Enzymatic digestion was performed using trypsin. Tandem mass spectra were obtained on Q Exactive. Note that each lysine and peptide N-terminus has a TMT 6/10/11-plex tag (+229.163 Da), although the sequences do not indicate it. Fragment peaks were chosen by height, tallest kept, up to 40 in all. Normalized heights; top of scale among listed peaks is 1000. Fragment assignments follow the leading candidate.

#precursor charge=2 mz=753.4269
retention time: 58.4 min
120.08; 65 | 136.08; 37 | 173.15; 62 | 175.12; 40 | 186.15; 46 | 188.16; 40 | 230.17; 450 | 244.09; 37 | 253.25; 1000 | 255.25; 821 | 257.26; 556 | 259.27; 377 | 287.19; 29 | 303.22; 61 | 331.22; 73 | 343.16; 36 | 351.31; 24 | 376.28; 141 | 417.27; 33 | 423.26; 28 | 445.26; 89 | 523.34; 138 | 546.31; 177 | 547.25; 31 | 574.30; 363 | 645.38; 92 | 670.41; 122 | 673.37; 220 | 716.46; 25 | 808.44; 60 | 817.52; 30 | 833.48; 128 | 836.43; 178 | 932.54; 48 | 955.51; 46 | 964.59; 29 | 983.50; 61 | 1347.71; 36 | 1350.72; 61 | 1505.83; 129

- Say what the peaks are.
  * 120.08 = immonium F
* 136.08 = immonium Y
* 230.17 = whole tag
* 303.22 = a1
* 331.22 = b1
* 343.16 = int NEV
* 376.28 = y1
* 417.27 = a2
* 445.26 = b2
* 523.34 = y2
* 546.31 = a3
* 574.30 = b3
* 645.38 = a4
* 670.41 = y3
* 673.37 = b4
* 808.44 = a5
* 833.48 = y4
* 836.43 = b5
* 932.54 = y5
* 955.51 = a6
* 983.50 = b6
* 1505.83 = p

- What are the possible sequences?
  1. TNEVYFFK, probability 0.99

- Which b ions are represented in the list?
  b1, b2, b3, b4, b5 and b6.

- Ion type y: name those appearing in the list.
  y1, y2, y3, y4 and y5.

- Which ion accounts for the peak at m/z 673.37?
  Ion: b4. m/z: 673.37. Corresponds to the first 4 residues (TNEV), charge 1+.

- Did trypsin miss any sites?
  No site was missed.